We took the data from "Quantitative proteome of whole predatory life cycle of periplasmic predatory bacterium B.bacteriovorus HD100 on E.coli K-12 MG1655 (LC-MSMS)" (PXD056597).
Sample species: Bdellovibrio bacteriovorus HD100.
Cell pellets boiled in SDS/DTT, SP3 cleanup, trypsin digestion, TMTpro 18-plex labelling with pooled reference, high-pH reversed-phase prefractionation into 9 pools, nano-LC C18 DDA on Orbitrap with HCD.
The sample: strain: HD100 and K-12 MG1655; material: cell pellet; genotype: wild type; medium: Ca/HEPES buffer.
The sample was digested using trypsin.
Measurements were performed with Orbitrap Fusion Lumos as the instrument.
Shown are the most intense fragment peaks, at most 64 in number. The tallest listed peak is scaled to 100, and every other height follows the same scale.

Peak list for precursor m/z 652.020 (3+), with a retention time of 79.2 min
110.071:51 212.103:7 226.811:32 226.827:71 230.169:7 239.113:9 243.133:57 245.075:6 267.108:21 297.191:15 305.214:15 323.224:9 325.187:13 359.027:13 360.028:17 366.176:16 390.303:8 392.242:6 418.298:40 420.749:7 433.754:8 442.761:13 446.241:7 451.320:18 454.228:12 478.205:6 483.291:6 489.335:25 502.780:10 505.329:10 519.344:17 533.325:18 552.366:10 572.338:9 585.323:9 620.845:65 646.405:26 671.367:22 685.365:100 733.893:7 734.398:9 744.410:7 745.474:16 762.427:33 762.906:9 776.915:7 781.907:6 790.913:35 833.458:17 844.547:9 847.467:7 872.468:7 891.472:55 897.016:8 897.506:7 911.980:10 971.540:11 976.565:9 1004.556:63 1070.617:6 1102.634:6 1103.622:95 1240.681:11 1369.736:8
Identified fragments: 685.365 is b9(2+), 1103.622 is b7, 620.845 is b8(2+), 1004.556 is b6, 243.133 is y2-H2O, 891.472 is b5, 110.071 is imm. H, 418.298 is b1, 790.913 is b12(2+), 762.427 is b4, 267.108 is int. HE, 519.344 is b2, 366.176 is int. VHE, 305.214 is intact tag, 325.187 is int. PGGL, 454.228 is int. PGGLE, 1240.681 is b8, 911.980 is b14(2+), 976.565 is a6, 585.323 is y6, 734.398 is b10(2+)+i, 239.113 is int. HE-CO, 1369.736 is b9, 390.303 is a1, 847.467 is b13(2+), 212.103 is int. PGG, 744.410 is b4-H2O, 733.893 is b10(2+), 245.075 is int. DE, 781.907 is b12-H2O(2+)
Rank 1: [TMTpro]-ITQDELVHEPGGLEL (confidence 99%)
Calculated monoisotopic mass: 1953.0380 Da
Share of listed intensity explained: 63%
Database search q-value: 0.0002
Taxon: Bdellovibrio bacteriovorus